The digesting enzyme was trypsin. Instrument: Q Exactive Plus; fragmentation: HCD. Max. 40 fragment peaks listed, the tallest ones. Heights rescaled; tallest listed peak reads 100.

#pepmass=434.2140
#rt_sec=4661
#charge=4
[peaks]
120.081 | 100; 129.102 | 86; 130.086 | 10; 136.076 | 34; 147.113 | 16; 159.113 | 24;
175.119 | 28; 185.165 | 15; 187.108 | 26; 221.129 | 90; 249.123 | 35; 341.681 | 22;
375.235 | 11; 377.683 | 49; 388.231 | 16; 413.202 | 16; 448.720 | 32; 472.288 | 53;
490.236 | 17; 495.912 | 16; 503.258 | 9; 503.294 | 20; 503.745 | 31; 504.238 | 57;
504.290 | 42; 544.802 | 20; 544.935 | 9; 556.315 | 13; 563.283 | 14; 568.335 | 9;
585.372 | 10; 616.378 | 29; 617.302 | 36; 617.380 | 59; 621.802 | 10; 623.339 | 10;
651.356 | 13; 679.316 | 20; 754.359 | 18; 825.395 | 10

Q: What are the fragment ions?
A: F immonium = 120.081 | y1 = 175.119 | a2 = 221.129 | b2 = 249.123 | y6++ = 377.683 | y3 = 388.231 | y7++ = 413.202 | y8++ = 448.720 | y13+++ = 495.912 | y4 = 503.258 | y9-H2O++ = 503.745 | y9-NH3++ = 504.238 | y14+++ = 544.935 | b5 = 563.283 | y5 = 617.302 | y11++ = 621.802 | y12++ = 679.316 | y6 = 754.359 | y7 = 825.395

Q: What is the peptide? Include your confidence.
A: {"TFKDAFQAAHNDNVR": "firm, 99%"}

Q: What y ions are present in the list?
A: y1, y3, y4, y5, y6, y7, y8, y11, y12, y13 and y14.

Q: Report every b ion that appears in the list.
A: b2 and b5.

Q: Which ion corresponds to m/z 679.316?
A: The ion at m/z 679.316 is y12++, corresponding to the last 12 residues (DAFQAAHNDNVR), charge 2+.